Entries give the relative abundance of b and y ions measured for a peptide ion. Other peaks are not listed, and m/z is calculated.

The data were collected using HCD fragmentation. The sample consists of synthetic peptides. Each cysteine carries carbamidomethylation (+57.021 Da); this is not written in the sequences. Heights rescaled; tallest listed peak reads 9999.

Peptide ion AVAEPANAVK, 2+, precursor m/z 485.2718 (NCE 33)
m/z 147.113 intensity 647 ann y1
m/z 171.113 intensity 5317 ann b2
m/z 242.150 intensity 2051 ann b3
m/z 246.181 intensity 325 ann y2
m/z 300.179 intensity 2055 ann y6²⁺
m/z 317.218 intensity 542 ann y3
m/z 371.193 intensity 235 ann b4
m/z 431.261 intensity 900 ann y4
m/z 502.298 intensity 532 ann y5
m/z 599.351 intensity 9999 ann y6
m/z 653.325 intensity 503 ann b7
m/z 728.394 intensity 1161 ann y7
m/z 799.431 intensity 6581 ann y8

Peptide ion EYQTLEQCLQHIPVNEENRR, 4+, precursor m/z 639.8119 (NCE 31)
m/z 175.119 intensity 939 ann y1
m/z 223.135 intensity 732 ann y3²⁺
m/z 287.656 intensity 597 ann y4²⁺
m/z 293.113 intensity 844 ann b2
m/z 409.199 intensity 388 ann y6²⁺
m/z 421.172 intensity 423 ann b3
m/z 421.890 intensity 352 ann y10³⁺
m/z 445.263 intensity 296 ann y3
m/z 458.733 intensity 245 ann y7²⁺
m/z 502.271 intensity 476 ann y12³⁺
m/z 507.260 intensity 9999 ann y8²⁺
m/z 522.219 intensity 260 ann b4
m/z 555.614 intensity 2462 ann y13³⁺
m/z 563.802 intensity 3527 ann y9²⁺
m/z 574.306 intensity 237 ann y4
m/z 598.301 intensity 2093 ann y14³⁺
m/z 632.331 intensity 6284 ann y10²⁺
m/z 635.304 intensity 8041 ann b5
m/z 641.315 intensity 6616 ann y15³⁺
m/z 679.009 intensity 4987 ann y16³⁺
m/z 696.361 intensity 4406 ann y11²⁺
m/z 703.348 intensity 381 ann y5
m/z 712.692 intensity 4633 ann y17³⁺
m/z 752.903 intensity 4309 ann y12²⁺
m/z 755.378 intensity 384 ann y18³⁺
m/z 772.364 intensity 178 ann b12²⁺
m/z 817.391 intensity 222 ann y6
m/z 832.918 intensity 5834 ann y13²⁺
m/z 896.947 intensity 4094 ann y14²⁺
m/z 961.469 intensity 4936 ann y15²⁺
m/z 1013.512 intensity 801 ann y8
m/z 1018.011 intensity 984 ann y16²⁺
m/z 1068.534 intensity 327 ann y17²⁺
m/z 1132.564 intensity 152 ann y18²⁺

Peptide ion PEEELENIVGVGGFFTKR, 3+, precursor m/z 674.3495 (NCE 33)
m/z 175.119 intensity 1507 ann y1
m/z 227.103 intensity 1813 ann b2
m/z 276.169 intensity 203 ann y4²⁺
m/z 303.214 intensity 199 ann y2
m/z 349.703 intensity 307 ann y5²⁺
m/z 356.145 intensity 1120 ann b3
m/z 378.214 intensity 611 ann y6²⁺
m/z 404.262 intensity 441 ann y3
m/z 406.724 intensity 1667 ann y7²⁺
m/z 456.259 intensity 799 ann y8²⁺
m/z 484.769 intensity 1400 ann y9²⁺
m/z 485.188 intensity 1318 ann b4
m/z 534.303 intensity 1299 ann y10²⁺
m/z 551.330 intensity 1100 ann y4
m/z 598.272 intensity 1671 ann b5
m/z 647.867 intensity 297 ann y12²⁺
m/z 698.398 intensity 552 ann y5
m/z 727.314 intensity 2103 ann b6
m/z 755.420 intensity 4582 ann y6
m/z 768.930 intensity 319 ann y14²⁺
m/z 812.441 intensity 6796 ann y7
m/z 833.452 intensity 394 ann y15²⁺
m/z 841.357 intensity 5146 ann b7
m/z 897.973 intensity 952 ann y16²⁺
m/z 911.510 intensity 1252 ann y8
m/z 954.441 intensity 2863 ann b8
m/z 962.494 intensity 665 ann y17²⁺
m/z 968.531 intensity 9999 ann y9
m/z 1067.600 intensity 3117 ann y10
m/z 1110.531 intensity 398 ann b10
m/z 1180.684 intensity 206 ann y11
m/z 1294.727 intensity 259 ann y12

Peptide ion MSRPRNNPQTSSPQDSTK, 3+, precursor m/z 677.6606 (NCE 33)
m/z 147.113 intensity 2632 ann y1
m/z 248.160 intensity 1761 ann y2
m/z 335.193 intensity 3474 ann y3
m/z 371.693 intensity 282 ann b6²⁺
m/z 375.181 intensity 740 ann b3
m/z 428.714 intensity 794 ann b7²⁺
m/z 450.219 intensity 821 ann y4
m/z 477.240 intensity 520 ann b8²⁺
m/z 541.270 intensity 732 ann b9²⁺
m/z 588.281 intensity 392 ann y11²⁺
m/z 591.793 intensity 456 ann b10²⁺
m/z 635.309 intensity 909 ann b11²⁺
m/z 675.331 intensity 1175 ann y6
m/z 678.826 intensity 5200 ann b12²⁺
m/z 762.363 intensity 520 ann y7
m/z 780.374 intensity 194 ann y14²⁺
m/z 791.381 intensity 2182 ann b14²⁺
m/z 828.900 intensity 1149 ann y15²⁺
m/z 848.895 intensity 9999 ann b15²⁺
m/z 849.395 intensity 9989 ann y8
m/z 892.411 intensity 3095 ann b16²⁺
m/z 942.935 intensity 1986 ann b17²⁺
m/z 950.443 intensity 1045 ann y9
m/z 1175.554 intensity 330 ann y11

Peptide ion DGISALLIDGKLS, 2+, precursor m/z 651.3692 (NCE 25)
m/z 106.050 intensity 1252 ann y1
m/z 173.056 intensity 578 ann b2
m/z 219.134 intensity 3645 ann y2
m/z 286.140 intensity 5483 ann b3
m/z 347.229 intensity 791 ann y3
m/z 373.172 intensity 2546 ann b4
m/z 404.250 intensity 3581 ann y4
m/z 429.768 intensity 167 ann y8²⁺
m/z 444.209 intensity 3628 ann b5
m/z 508.803 intensity 223 ann y10²⁺
m/z 519.277 intensity 7148 ann y5
m/z 542.306 intensity 739 ann b11²⁺
m/z 557.293 intensity 6762 ann b6
m/z 565.345 intensity 319 ann y11²⁺
m/z 598.848 intensity 558 ann b12²⁺
m/z 632.361 intensity 9394 ann y6
m/z 670.377 intensity 6576 ann b7
m/z 745.445 intensity 9999 ann y7
m/z 783.461 intensity 2932 ann b8
m/z 858.529 intensity 5815 ann y8
m/z 898.488 intensity 1023 ann b9
m/z 929.567 intensity 2817 ann y9
m/z 955.509 intensity 718 ann b10
m/z 1016.599 intensity 9481 ann y10
m/z 1083.604 intensity 2610 ann b11
m/z 1196.688 intensity 1075 ann b12

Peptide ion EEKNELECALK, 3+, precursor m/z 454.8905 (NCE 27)
m/z 147.113 intensity 4497 ann y1
m/z 246.136 intensity 479 ann y4²⁺
m/z 260.197 intensity 2256 ann y2
m/z 331.234 intensity 2106 ann y3
m/z 367.199 intensity 668 ann y6²⁺
m/z 491.265 intensity 5810 ann y4
m/z 617.311 intensity 813 ann y10²⁺
m/z 620.307 intensity 9999 ann y5
m/z 630.273 intensity 902 ann b5
m/z 733.391 intensity 2121 ann y6
m/z 862.434 intensity 543 ann y7

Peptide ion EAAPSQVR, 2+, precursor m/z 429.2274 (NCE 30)
m/z 175.119 intensity 745 ann y1
m/z 201.087 intensity 1772 ann b2
m/z 272.124 intensity 186 ann b3
m/z 274.187 intensity 782 ann y2
m/z 293.669 intensity 9999 ann y5²⁺
m/z 329.188 intensity 792 ann y6²⁺
m/z 402.246 intensity 818 ann y3
m/z 489.278 intensity 3466 ann y4
m/z 586.331 intensity 9428 ann y5
m/z 657.368 intensity 1811 ann y6
m/z 728.405 intensity 213 ann y7

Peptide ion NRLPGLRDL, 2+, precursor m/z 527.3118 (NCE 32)
m/z 132.102 intensity 1252 ann y1
m/z 247.129 intensity 894 ann y2
m/z 271.151 intensity 3130 ann b2
m/z 335.698 intensity 745 ann y6²⁺
m/z 384.235 intensity 1622 ann b3
m/z 392.240 intensity 468 ann y7²⁺
m/z 404.251 intensity 3964 ann b7²⁺
m/z 461.764 intensity 6967 ann b8²⁺
m/z 516.314 intensity 480 ann y4
m/z 538.310 intensity 1780 ann b5
m/z 573.336 intensity 600 ann y5
m/z 651.394 intensity 2436 ann b6
m/z 670.388 intensity 9999 ann y6
m/z 783.472 intensity 4616 ann y7

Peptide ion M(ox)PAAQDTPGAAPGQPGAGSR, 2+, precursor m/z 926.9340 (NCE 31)
m/z 245.095 intensity 2617 ann b2
m/z 316.133 intensity 2164 ann b3
m/z 319.172 intensity 694 ann y3
m/z 387.170 intensity 1400 ann b4
m/z 515.228 intensity 1162 ann b5
m/z 544.284 intensity 5434 ann y6
m/z 630.255 intensity 1085 ann b6
m/z 731.303 intensity 1625 ann b7
m/z 826.417 intensity 7846 ann y9
m/z 897.454 intensity 2817 ann y10
m/z 1025.512 intensity 909 ann y12
m/z 1027.451 intensity 1083 ann b11
m/z 1122.565 intensity 9999 ann y13
m/z 1223.613 intensity 3642 ann y14
m/z 1309.584 intensity 686 ann b14
m/z 1338.640 intensity 2971 ann y15
m/z 1466.698 intensity 1975 ann y16
m/z 1537.735 intensity 1694 ann y17

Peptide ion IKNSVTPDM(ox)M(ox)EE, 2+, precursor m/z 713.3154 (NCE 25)
m/z 148.060 intensity 217 ann y1
m/z 242.186 intensity 817 ann b2
m/z 277.103 intensity 236 ann y2
m/z 356.229 intensity 313 ann b3
m/z 424.138 intensity 685 ann y3
m/z 443.261 intensity 319 ann b4
m/z 501.750 intensity 180 ann b9²⁺
m/z 542.330 intensity 3354 ann b5
m/z 571.174 intensity 647 ann y4
m/z 575.268 intensity 379 ann b10²⁺
m/z 639.789 intensity 1247 ann b11²⁺
m/z 643.377 intensity 6742 ann b6
m/z 656.773 intensity 204 ann y11²⁺
m/z 686.201 intensity 323 ann y5
m/z 740.430 intensity 157 ann b7
m/z 783.254 intensity 9999 ann y6
m/z 855.457 intensity 465 ann b8
m/z 884.301 intensity 4677 ann y7
m/z 983.370 intensity 177 ann y8
m/z 1002.492 intensity 328 ann b9
m/z 1070.402 intensity 86 ann y9
m/z 1149.528 intensity 315 ann b10
m/z 1184.445 intensity 386 ann y10
m/z 1278.570 intensity 83 ann b11
m/z 1312.540 intensity 149 ann y11